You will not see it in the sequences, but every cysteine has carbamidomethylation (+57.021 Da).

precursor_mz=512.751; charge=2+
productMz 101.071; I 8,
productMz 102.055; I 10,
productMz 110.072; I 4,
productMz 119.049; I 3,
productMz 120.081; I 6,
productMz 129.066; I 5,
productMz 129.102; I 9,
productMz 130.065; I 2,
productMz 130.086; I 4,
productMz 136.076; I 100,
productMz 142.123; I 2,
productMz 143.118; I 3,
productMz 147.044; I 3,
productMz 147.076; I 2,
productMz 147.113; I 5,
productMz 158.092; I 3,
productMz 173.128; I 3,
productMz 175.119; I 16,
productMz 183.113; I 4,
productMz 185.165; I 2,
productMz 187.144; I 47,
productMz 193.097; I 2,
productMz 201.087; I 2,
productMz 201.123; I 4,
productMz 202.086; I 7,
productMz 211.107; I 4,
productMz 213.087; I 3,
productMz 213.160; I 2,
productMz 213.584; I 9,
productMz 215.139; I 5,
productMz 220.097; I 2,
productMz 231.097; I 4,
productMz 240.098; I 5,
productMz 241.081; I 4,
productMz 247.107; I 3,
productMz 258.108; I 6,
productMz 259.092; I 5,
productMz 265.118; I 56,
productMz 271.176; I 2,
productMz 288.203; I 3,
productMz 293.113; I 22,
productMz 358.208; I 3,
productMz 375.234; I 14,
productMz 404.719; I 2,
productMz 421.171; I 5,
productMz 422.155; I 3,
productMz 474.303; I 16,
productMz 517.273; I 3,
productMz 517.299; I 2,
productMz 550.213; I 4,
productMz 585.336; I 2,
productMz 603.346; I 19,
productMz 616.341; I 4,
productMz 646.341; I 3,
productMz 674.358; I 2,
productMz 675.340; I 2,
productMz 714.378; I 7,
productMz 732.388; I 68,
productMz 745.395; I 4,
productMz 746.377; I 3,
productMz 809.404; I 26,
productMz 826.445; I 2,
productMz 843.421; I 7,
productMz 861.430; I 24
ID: YEEEVSLR (confidence 0.99)
Formula: C44H69N11O17
Calculated mass: 1023.4873 Da
Intensity explained: 66%
Bond coverage: 7 of 7
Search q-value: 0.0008
Measured neutral mass: 1023.487 Da
Residues whose order the peaks leave open: none
Fragment ions:
imm(E) 102.06
imm(Y) 136.08
y1-NH3 158.09
internal SL-CO 173.13
y1 175.12
internal SL-H2O 183.11
internal SL 201.12
internal EE-CO 231.10
internal EE-H2O 241.08
internal EE 259.09
a2 265.12
y2-NH3 271.18
y2 288.20
b2 293.11
y3-NH3 358.21
y3 375.23
b3 422.16
y4 474.30
y5-H2O 585.34
y5 603.35
y6-H2O 714.38
y6 732.39
y7-H2O 843.42
y7 861.43

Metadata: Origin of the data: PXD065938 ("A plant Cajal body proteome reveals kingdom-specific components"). The sample derives from Nicotiana benthamiana. Protein digestion was performed with trypsin. Note that fragments of known charge are reported as if singly charged.